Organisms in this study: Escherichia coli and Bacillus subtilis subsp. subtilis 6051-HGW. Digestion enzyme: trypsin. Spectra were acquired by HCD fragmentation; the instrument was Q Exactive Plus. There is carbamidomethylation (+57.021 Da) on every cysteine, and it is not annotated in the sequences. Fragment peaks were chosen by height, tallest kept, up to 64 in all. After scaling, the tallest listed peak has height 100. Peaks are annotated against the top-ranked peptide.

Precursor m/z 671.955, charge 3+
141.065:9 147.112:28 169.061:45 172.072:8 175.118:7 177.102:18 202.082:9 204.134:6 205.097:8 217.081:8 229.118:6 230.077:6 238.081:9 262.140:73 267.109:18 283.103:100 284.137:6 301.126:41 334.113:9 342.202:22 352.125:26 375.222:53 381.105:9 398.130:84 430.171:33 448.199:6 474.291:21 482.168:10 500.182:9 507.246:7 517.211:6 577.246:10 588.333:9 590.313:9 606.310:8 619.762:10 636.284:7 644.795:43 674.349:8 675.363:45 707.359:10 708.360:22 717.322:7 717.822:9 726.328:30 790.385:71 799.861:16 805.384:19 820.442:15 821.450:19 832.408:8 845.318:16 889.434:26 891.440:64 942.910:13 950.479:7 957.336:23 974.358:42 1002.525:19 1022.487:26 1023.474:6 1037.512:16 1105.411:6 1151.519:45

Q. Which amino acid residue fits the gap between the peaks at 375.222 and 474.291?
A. Gap: 99.069 | Match: valine (V) | Residue mass: 99.068

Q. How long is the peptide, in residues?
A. It has 17 residues.

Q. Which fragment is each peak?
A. 283.103: b3-H2O, 398.130: b4-H2O, 262.140: y2, 790.385: y7, 891.440: y8, 375.222: y3, 675.363: y6, 169.061: b2-H2O, 1151.519: y10, 644.795: y11²⁺, 974.358: b8-H2O, 301.126: internal YH, 430.171: internal YHE, 726.328: y12²⁺, 147.112: y1, 1022.487: y9, 474.291: y4, 267.109: internal HE, 799.861: y13²⁺, 845.318: b7-H2O, 942.910: y16²⁺, 588.333: y5, 717.822: y12-H2O²⁺ 13C, 202.082: internal SN, 172.072: internal GN, 217.081: internal TD, 636.284: y11-NH3²⁺, 717.322: y12-H2O²⁺, 448.199: internal FYH, 229.118: internal ID, 1105.411: b9-H2O, 230.077: internal ND

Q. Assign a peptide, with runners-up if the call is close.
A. {"EGNDFYHEMTDSNVIDK": "99%"}

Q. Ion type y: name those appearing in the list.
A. y1, y2, y3, y4, y5, y6, y7, y8, y9, y10, y11, y12, y13 and y16.

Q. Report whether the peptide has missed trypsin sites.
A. No missed cleavages.

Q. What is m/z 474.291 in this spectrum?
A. What appears at m/z 474.291 is y4, namely the last 4 residues (VIDK), charge 1+.